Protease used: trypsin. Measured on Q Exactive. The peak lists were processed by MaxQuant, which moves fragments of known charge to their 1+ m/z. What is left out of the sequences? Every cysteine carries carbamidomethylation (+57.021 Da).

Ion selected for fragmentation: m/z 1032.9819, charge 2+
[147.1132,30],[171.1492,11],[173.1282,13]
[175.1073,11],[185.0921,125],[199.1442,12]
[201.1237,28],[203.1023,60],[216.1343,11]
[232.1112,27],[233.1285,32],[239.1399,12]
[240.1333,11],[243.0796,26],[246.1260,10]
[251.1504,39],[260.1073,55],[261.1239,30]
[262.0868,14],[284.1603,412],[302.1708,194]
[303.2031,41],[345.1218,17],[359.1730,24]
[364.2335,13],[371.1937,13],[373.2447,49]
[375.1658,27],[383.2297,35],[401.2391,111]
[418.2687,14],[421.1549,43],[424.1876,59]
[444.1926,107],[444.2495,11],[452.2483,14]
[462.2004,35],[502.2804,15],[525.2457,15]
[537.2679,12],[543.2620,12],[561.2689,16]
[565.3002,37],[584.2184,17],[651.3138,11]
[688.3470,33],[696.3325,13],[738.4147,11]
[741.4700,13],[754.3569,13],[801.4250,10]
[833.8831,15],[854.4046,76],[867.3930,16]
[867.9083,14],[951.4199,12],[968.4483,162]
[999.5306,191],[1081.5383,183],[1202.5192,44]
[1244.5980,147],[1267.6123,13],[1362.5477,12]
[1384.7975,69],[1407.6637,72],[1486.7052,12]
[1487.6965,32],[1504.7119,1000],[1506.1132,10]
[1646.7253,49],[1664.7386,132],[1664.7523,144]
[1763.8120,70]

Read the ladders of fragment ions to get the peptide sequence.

A precursor at m/z 1032.9819 with charge 2+ means a neutral mass of 2063.949 Da.

Series: y; read from: C-terminus; start: water plus a proton (19.018):
y1 147.1132: +128.0954 = K
y(n) 303.2031: +156.0899 = a gap (could be R, or G + V, in either order)
y(n) 565.3002: +262.0971 = a gap (could be D + F, or M + M, in either order)
y(n) 696.3325: +131.0323 = M
y(n) 854.4046: +158.0721 = a gap (could be A + S, or G + T, in either order)
y(n) 968.4483: +114.0437 = N
y(n) 1081.5383: +113.0900 = L/I
y(n) 1244.5980: +163.0597 = Y
y(n) 1407.6637: +163.0657 = Y
y(n) 1504.7119: +97.0482 = P
y(n) 1664.7386: +160.0267 = C(+57.02)
y(n) 1763.8120: +99.0734 = V
Spacing between the final y ion and MH+: 301.14 = an unassigned stretch

The b-ion series, read from the N-terminus, with a start of 1.007 (one proton):
b2 203.1023: +202.0950 = a gap (could be A + M, or T + T, in either order)
b3 302.1708: +99.0685 = V
b4 401.2391: +99.0683 = V
b5 561.2689: +160.0298 = C(+57.02)

Combined: <gap 202.0950>VVCPYYLN<gap 158.0721>M<gap 262.0971><gap 156.0899>K. These steps give only the mass of each gap. L is written for L/I.

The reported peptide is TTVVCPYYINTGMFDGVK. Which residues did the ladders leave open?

TT accounts for the 202.0950 gap (calc. 202.095).
TG accounts for the 158.0721 gap (calc. 158.069).
FD accounts for the 262.0971 gap (calc. 262.095).
GV accounts for the 156.0899 gap (calc. 156.090).
Peptide mass: 2063.970 Da (calculated).

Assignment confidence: fairly high
Marked peaks: 147.1132 y1, 171.1492 internal VV-CO, 173.1282 internal TV-CO, 175.1073 a2, 185.0921 b2-H2O, 199.1442 internal VV, 201.1237 internal TV, 203.1023 b2, 232.1112 internal VC-CO, 233.1285 internal PY-CO, 260.1073 internal VC, 261.1239 internal PY, 284.1603 b3-H2O, 302.1708 b3, 303.2031 y3, 359.1730 internal VVC, 373.2447 a4, 383.2297 b4-H2O, 401.2391 b4, 421.1549 internal CPY, 424.1876 internal PYY, 537.2679 internal PYYI, 543.2620 b5-H2O, 561.2689 b5, 565.3002 y5, 584.2184 internal CPYY, 651.3138 internal PYYIN, 696.3325 y6, 854.4046 y8, 951.4199 y9-NH3, 968.4483 y9, 1081.5383 y10, 1244.5980 y11, 1407.6637 y12, 1486.7052 y13-H2O, 1487.6965 y13-NH3, 1504.7119 y13, 1646.7253 y14-H2O, 1664.7386 y14, 1763.8120 y15